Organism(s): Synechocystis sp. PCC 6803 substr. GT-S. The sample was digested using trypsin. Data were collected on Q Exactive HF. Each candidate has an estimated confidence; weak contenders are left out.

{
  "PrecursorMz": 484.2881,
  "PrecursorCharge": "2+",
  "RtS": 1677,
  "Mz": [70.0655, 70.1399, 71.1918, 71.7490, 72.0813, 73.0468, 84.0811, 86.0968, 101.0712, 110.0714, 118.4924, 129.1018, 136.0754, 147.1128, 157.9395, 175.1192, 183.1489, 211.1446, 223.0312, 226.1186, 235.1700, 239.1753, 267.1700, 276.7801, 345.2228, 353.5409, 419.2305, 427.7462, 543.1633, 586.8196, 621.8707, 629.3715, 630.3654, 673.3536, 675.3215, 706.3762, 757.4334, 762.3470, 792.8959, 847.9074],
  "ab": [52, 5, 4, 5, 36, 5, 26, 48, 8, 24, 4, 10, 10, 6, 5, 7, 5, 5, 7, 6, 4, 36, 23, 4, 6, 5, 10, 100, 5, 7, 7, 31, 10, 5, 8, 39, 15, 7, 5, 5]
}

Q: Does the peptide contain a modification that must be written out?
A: No, nothing to report.

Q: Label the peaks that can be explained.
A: y_8 2+ 427.7462 | imm(P) 70.0655 | imm(L/I) 86.0968 | imm(V) 72.0813 | y_6 629.3715 | y_7 757.4334 | y_8-NH3 2+ 419.2305 | imm(Q) 101.0712 | y_1 175.1192 | int. PQ 226.1186 | y_3 345.2228 | b_2 211.1446 | a_2 183.1489

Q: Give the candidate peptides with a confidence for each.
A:
* IPQGQVIGR (strong, 95%)

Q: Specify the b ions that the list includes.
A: b2.

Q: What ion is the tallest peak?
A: The peak at m/z 427.7462 comes from y_8 2+, that is, the last 8 residues (PQGQVIGR), charge 2+.

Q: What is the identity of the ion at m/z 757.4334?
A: Peak at m/z 757.4334, assigned y_7: the last 7 residues (QGQVIGR), charge 1+.